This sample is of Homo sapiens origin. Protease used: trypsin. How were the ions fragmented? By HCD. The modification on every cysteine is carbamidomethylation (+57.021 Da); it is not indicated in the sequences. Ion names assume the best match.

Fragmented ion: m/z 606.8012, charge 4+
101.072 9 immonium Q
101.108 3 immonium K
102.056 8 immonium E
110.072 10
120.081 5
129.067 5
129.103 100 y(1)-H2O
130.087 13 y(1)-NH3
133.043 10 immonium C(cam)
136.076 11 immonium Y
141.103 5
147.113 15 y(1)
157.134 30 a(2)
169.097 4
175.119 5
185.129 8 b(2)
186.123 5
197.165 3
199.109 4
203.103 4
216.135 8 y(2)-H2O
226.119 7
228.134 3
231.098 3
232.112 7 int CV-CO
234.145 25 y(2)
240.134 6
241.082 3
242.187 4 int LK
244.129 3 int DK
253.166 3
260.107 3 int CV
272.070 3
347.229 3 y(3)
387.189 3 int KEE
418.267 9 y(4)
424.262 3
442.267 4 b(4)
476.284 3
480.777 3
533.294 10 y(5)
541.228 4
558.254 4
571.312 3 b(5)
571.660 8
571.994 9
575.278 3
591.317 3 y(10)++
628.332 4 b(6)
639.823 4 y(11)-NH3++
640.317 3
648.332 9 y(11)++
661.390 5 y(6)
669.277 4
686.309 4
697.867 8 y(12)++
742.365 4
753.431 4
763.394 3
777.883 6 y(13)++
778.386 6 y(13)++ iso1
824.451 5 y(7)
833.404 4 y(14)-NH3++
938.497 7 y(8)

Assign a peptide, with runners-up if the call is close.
{"ALKEEGNQCVNDKNYKDALSK": "very high, 99%"}